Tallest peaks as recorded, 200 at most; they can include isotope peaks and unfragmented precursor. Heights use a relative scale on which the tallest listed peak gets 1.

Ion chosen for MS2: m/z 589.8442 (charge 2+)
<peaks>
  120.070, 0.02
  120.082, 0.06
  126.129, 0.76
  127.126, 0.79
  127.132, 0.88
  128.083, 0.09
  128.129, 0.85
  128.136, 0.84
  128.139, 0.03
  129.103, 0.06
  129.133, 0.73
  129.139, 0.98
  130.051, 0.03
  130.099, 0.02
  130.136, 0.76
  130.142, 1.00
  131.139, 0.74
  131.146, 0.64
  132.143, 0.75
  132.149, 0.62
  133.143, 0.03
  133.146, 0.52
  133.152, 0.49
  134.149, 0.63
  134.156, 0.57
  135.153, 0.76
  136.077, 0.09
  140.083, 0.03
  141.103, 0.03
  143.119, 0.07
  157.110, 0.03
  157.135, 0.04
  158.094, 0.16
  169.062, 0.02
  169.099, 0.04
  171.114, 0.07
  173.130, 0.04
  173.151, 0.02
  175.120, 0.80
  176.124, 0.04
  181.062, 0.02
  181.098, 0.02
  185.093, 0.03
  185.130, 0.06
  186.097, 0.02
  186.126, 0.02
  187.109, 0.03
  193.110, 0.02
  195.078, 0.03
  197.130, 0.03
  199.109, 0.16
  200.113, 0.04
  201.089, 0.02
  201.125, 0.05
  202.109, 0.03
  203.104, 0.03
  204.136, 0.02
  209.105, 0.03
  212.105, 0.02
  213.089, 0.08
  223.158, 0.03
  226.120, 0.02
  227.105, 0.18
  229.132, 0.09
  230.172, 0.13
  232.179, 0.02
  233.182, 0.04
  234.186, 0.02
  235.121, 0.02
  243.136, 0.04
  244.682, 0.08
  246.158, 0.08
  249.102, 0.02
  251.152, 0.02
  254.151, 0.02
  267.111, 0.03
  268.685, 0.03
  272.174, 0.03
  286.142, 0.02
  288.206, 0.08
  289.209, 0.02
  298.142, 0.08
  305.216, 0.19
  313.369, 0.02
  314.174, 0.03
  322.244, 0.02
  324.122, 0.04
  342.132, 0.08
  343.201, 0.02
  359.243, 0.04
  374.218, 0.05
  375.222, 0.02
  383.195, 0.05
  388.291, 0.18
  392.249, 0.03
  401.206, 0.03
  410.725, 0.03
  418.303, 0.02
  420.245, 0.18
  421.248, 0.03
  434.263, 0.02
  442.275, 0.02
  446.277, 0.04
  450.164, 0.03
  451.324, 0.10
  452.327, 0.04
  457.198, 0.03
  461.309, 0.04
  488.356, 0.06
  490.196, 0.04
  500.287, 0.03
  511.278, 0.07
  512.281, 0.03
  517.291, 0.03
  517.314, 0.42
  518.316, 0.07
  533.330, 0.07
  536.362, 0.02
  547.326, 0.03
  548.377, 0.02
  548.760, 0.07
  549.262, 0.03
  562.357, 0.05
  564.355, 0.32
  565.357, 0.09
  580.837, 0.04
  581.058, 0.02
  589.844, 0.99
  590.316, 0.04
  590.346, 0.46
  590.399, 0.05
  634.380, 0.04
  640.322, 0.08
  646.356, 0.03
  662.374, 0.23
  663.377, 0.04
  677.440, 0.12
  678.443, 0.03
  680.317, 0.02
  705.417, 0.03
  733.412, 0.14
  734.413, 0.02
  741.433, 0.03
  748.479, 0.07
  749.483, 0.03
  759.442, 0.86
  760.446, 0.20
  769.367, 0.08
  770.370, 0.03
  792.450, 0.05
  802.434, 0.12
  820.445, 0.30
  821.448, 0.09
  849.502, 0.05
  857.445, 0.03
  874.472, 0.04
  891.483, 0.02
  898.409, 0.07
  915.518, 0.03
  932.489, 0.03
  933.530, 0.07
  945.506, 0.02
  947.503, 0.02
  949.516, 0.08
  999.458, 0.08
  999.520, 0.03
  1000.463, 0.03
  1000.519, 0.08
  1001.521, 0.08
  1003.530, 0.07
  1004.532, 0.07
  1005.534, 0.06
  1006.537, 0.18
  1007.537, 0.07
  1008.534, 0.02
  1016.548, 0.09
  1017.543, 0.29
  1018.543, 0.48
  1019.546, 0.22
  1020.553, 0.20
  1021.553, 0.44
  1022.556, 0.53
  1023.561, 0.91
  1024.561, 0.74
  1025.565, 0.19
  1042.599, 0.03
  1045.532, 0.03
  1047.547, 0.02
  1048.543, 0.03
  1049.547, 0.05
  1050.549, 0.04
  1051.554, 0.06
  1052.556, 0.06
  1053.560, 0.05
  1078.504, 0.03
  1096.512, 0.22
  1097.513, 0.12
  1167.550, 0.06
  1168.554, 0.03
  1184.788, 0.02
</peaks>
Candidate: [TMTpro]-DLEASIAR
Reliability: near certain
Molecular formula: C44[13C]7H88N12[15N]2O17
Calculated mass: 1177.6627 Da
Precursor mass error: +9.4 ppm
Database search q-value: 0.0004
Species: Mus musculus
Measured neutral mass: 1177.674 Da
Residues the ladder does not order: none
Marked peaks:
130.14  tag reporter
589.84  prec++
129.14  tag reporter
127.13  tag reporter
759.44  y7
128.13  tag reporter
128.14  tag reporter
175.12  y1
127.13  tag reporter
130.14  tag reporter
126.13  tag reporter
135.15  tag reporter
132.14  tag reporter
131.14  tag reporter
129.13  tag reporter
131.15  tag reporter
134.15  tag reporter
132.15  tag reporter
134.16  tag reporter
133.15  tag reporter
133.15  tag reporter
590.35  prec++ iso1
517.31  y5
820.45  b5
662.37  b3
760.45  y7 iso1
305.22  whole tag
420.25  b1
158.09  y1-NH3
733.41  b4
802.43  b5-H2O
229.13  y2-NH3
821.45  b5 iso1
246.16  y2
933.53  b6
518.32  y5 iso1
533.33  b2
792.45  a5
634.38  a3
580.84  prec-H2O++
663.38  b3 iso1
359.24  y3
176.12  y1 iso1
446.28  y4
741.43  y7-H2O
500.29  y5-NH3
128.14  tag reporter
421.25  b1 iso1
401.21  LEAS internal
133.14  tag reporter
314.17  LEA internal
646.36  y6
392.25  a1
915.52  b6-H2O
157.11  y1-H2O
705.42  a4
343.20  ASIA internal
734.41  b4 iso1

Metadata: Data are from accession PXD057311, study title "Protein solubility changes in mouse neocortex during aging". In terms of species, the sample is from Mus musculus. The sample: run type: fraction series; material: neocortex; fraction: basic pH fraction 42. The enzyme used for digestion was trypsin. Recorded with HCD fragmentation (instrument: Orbitrap Exploris 480).